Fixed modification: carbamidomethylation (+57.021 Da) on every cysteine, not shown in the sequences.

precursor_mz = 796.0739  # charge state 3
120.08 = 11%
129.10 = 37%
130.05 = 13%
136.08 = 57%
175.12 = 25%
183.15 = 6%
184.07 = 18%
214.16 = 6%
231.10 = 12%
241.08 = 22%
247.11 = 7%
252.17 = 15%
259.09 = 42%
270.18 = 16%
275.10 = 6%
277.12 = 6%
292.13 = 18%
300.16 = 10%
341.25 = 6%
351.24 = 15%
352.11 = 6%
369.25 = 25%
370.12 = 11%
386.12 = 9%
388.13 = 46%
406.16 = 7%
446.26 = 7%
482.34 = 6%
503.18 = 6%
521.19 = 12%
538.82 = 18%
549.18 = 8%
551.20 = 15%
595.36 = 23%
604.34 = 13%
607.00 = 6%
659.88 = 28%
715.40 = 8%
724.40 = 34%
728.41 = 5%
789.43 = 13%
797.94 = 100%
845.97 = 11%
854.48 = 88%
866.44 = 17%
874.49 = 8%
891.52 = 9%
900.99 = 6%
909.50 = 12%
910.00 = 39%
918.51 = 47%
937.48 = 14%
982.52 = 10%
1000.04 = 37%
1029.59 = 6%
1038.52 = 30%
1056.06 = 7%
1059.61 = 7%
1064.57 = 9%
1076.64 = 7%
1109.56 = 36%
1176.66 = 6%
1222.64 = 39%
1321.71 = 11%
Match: [+42.0106]-TDEYQLFEELGKGAFSVVRR
Estimated confidence: 99%
Other possibilities: -
Mods: acetylation on the N-terminus
Theoretical neutral mass: 2385.1965 Da
Precursor mass error: +1.4 ppm
Neutral mass: 2385.200 Da
Peak assignments: {"175.12": "y1 +R", "891.52": "y8", "446.26": "y8^2", "1076.64": "y10 +GK", "538.82": "y10^2", "595.36": "y11^2 +L", "659.88": "y12^2 +E", "724.40": "y13^2 +E", "797.94": "y14^2 +F", "854.48": "y15^2 +L", "918.51": "y16^2 +Q", "1000.04": "y17^2 +Y", "1064.57": "y18^2 +E", "259.09": "b2 +[+42.0106]-TD", "388.13": "b3 +E", "551.20": "b4 +Y", "874.49": "y8-17", "1059.61": "y10-17", "715.40": "y13-18^2", "789.43": "y14-17^2", "845.97": "y15-17^2", "909.50": "y16-18^2", "910.00": "y16-17^2", "1056.06": "y18-17^2", "241.08": "b2-18", "370.12": "b3-18", "231.10": "a2", "277.12": "internal-FE", "292.13": "internal-YQ", "300.16": "internal-ELG", "406.16": "internal-FEE", "120.08": "imm. F", "136.08": "imm. Y"}

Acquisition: Species of origin: Homo sapiens. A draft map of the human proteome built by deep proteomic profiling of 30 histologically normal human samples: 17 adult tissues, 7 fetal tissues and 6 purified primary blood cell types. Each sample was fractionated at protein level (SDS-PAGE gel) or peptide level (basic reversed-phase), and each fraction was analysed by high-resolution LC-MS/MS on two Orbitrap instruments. The sample: clinical group: histologically normal; time: adult; material: frontal cortex; extract: basic reversed-phase peptide fractionation; method: basic reversed-phase fractionation, LTQ Orbitrap Elite; fraction: 11. Frag. method: HCD.